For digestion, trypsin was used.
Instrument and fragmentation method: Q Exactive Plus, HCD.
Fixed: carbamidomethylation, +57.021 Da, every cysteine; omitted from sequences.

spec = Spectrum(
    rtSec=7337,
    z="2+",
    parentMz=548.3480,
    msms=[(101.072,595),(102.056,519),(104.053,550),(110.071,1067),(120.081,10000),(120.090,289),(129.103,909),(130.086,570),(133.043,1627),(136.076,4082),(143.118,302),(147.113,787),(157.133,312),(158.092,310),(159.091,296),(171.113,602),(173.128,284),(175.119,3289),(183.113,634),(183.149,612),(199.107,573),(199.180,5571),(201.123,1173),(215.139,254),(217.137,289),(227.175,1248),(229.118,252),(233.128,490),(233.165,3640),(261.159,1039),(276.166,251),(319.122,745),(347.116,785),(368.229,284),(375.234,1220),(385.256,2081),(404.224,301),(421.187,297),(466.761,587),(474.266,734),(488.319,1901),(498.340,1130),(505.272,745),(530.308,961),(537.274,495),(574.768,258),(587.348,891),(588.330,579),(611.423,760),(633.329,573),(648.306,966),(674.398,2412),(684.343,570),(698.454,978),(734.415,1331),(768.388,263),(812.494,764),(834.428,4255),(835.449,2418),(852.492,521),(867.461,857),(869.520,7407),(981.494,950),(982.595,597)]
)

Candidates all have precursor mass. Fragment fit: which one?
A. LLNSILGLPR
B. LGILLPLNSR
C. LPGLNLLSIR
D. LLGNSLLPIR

LLGNSLLPIR, listed as D. In terms of matched b and y ions, the counts are 5 for A, 4 for B, 4 for C and 9 for D.

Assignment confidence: 0.99
Peak assignments: 158.092 = y1-NH3, 175.119 = y1, 199.180 = a2, 227.175 = b2, 368.229 = y3-NH3, 385.256 = y3, 498.340 = y4, 611.423 = y5, 698.454 = y6, 812.494 = y7, 852.492 = y8-NH3, 869.520 = y8, 982.595 = y9